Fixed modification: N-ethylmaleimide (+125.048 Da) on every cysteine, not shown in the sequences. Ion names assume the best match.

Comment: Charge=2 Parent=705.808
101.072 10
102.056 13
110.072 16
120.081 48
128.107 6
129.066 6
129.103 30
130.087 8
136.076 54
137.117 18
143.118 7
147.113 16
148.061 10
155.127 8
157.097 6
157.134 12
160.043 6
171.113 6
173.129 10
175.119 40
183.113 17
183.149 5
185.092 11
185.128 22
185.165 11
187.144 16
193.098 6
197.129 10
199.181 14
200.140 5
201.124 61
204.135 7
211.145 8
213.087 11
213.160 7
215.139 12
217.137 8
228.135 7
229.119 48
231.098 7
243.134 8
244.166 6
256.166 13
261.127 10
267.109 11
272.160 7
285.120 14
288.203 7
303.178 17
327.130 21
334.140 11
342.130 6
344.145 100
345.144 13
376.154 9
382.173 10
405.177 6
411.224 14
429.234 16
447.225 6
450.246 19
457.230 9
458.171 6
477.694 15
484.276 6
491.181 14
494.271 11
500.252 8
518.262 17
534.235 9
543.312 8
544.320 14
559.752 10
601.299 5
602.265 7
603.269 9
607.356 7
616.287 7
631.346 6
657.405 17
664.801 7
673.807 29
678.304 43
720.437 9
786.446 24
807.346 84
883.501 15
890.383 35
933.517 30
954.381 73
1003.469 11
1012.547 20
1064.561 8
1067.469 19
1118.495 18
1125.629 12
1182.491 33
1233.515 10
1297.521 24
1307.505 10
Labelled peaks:
* 344.15 = b3+
* 807.35 = y5+
* 954.38 = y6+
* 201.12 = a2+
* 120.08 = F immonium
* 229.12 = b2+
* 678.30 = y4+
* 175.12 = y1+
* 890.38 = y6-CH4SO+
* 1182.49 = y8+
* 673.81 = parent-CH4SO++
* 1297.52 = y9+
* 450.25 = y3+
* 1067.47 = y7+
* 1118.50 = y8-CH4SO+
* 303.18 = y2+
* 429.23 = a4+
* 477.69 = y6++
* 491.18 = internal DDLM[+15.9949]
* 102.06 = E immonium
* 1003.47 = y7-CH4SO+
* 101.07 = Q immonium
* 1233.52 = y9-CH4SO+
* 534.24 = y7++
* 457.23 = b4+
* 376.15 = internal DLM[+15.9949]
Sequences that fit: {"LDDLM[+15.9949]ECFQR": "almost certain"}
Theoretical neutral mass: 1409.5955 Da
Matched intensity: 49%
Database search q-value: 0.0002
Source protein: Splicing factor SRp54 (Srp54, O61646)
Taxon: Drosophila melanogaster
Residues the ladder does not order: none

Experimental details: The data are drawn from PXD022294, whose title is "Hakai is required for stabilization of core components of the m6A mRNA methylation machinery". Organism: Drosophila melanogaster. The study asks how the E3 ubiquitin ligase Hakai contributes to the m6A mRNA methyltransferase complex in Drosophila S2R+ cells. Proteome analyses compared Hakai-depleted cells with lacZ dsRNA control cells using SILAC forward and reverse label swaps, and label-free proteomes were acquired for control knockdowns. Recorded for this sample: strain: S2R+; material: cells; silac mix: Hakai knockdown (heavy) vs lacZ control knockdown (light), forward. The protease here was trypsin. Fragmentation was carried out by HCD, with Q Exactive Plus as the instrument.